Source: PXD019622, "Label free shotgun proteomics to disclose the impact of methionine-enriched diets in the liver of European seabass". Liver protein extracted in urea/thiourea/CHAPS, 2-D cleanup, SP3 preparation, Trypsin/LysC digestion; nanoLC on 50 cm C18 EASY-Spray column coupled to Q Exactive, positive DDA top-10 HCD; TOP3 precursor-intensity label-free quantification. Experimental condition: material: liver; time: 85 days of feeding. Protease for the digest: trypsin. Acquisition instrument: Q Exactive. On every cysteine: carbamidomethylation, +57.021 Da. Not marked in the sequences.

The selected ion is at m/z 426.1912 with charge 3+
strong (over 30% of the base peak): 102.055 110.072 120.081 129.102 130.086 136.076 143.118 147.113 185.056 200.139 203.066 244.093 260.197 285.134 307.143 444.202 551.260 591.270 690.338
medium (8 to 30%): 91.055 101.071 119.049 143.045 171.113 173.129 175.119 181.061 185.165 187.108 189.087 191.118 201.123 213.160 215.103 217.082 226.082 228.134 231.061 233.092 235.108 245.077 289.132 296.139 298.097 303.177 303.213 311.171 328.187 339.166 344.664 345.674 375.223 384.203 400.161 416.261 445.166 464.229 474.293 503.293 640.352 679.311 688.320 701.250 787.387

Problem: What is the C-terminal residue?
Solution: It is lysine (K).

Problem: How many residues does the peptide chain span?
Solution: Length: 10 residues.

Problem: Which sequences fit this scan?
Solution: DDENIVFHCK [0.99]

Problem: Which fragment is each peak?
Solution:
102.055  Imm-E
110.072  Imm-H
120.081  Imm-F
129.102  y1-H2O
130.086  y1-NH3
147.113  y1
203.066  a2
231.061  b2
289.132  y2-H2O
296.139  y4++
307.143  y2
345.674  y5++
384.203  int(VFH)
444.202  y3
445.166  int(FHC)
591.270  y4
690.338  y5

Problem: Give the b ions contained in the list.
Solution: b2.